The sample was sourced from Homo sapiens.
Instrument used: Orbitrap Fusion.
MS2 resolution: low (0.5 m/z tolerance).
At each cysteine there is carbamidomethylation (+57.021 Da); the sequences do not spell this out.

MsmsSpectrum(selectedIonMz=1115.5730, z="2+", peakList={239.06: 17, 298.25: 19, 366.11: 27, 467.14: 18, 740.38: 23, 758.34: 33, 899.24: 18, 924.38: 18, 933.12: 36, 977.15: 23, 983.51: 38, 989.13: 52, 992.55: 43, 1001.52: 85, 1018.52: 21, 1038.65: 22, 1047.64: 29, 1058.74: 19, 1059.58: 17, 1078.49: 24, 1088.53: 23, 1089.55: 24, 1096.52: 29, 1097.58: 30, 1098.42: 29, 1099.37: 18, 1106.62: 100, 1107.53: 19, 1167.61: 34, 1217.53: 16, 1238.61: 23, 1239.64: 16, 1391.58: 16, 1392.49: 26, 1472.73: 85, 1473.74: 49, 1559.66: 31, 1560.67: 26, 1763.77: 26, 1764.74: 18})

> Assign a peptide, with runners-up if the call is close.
{"IDHTGFSPHAAIYSTR(+10)PDVK(+8)": "99%"}

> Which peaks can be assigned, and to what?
[(366.11, "b3"), (467.14, "b4"), (740.38, "b7-H2O or b14-H2O++"), (758.34, "b7"), (933.12, "y17++"), (983.51, "y8"), (989.13, "b18++"), (992.55, "b9"), (1001.52, "y18++"), (1038.65, "b19++"), (1078.49, "y9-H2O"), (1096.52, "y9"), (1106.62, "precursor-H2O++"), (1167.61, "y10"), (1238.61, "y11"), (1239.64, "y11 isotope"), (1472.73, "y13"), (1473.74, "y13 isotope"), (1559.66, "y14"), (1560.67, "y14 isotope"), (1763.77, "y16")]